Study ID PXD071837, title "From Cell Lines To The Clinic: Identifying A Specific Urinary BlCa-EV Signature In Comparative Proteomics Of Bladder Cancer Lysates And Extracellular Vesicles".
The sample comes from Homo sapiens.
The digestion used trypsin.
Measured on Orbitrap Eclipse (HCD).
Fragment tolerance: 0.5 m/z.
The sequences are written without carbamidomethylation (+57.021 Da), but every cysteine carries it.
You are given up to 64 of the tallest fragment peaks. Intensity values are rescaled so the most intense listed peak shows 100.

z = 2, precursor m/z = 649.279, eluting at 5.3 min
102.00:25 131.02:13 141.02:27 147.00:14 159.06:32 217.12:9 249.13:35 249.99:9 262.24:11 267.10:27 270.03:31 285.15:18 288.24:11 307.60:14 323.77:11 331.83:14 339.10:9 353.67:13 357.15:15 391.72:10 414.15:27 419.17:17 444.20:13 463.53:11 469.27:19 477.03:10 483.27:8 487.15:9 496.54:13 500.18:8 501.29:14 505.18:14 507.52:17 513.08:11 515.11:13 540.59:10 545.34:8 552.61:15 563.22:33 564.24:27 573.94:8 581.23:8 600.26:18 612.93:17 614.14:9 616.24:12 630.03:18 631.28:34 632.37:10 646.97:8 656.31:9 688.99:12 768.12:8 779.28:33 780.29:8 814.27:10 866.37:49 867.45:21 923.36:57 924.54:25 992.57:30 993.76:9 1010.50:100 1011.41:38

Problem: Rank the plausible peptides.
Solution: GTESGSESGSSNAK
Certainty: almost certain

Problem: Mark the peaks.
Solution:
y1: 147.00
y4: 419.17
y6: 563.22
y8: 779.28
y9: 866.37
y10: 923.36
y11: 1010.50
b2: 159.06
b2-H2O: 141.02
b3-H2O: 270.03
b4-H2O: 357.15
b5-H2O: 414.15
a2: 131.02
y8 isotope: 780.29
y9 isotope: 867.45
y10 isotope: 924.54
y11 isotope: 1011.41

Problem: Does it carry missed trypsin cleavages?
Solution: Missed cleavages: none.

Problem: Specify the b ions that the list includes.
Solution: b2.

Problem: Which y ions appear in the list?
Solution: y1, y4, y6, y8, y9, y10 and y11.

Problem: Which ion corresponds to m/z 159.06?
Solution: The signal at m/z 159.06 is annotated b2: the first 2 residues (GT), charge 1+.